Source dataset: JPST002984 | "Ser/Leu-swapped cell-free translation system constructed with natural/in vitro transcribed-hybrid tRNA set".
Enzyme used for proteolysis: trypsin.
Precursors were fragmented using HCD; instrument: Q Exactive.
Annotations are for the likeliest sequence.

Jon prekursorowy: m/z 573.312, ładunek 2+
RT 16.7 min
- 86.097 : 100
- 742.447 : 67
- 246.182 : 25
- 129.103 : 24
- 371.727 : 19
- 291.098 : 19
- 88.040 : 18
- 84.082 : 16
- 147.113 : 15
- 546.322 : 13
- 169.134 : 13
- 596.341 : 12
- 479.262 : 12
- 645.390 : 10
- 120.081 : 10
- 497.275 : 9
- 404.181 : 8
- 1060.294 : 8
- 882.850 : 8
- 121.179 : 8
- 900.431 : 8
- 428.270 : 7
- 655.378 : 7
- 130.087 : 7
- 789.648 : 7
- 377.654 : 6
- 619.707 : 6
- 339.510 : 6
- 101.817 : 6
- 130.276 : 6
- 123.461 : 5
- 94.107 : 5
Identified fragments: 147.113 y1 +K; 246.182 y2 +V; 546.322 y5 +GKD; 645.390 y6 +V; 742.447 y7 +P; 371.727 y7^2+; 428.270 y8^2+ +L; 291.098 b2 +[Formyl]-FD; 404.181 b3 +L; 129.103 y1-H2O; 130.087 y1-NH3; 497.275 internal PVGKD; 596.341 internal PVGKDV; 84.082 imm K-NH3; 86.097 imm L/I; 88.040 imm D; 120.081 imm F
Sequences that fit: {"[Formyl]-FDLPVGKDVK": "85%", "something else": "15%"}
PTMs: formylation on the N-terminus
Monoisotopic mass: 1144.6128 Da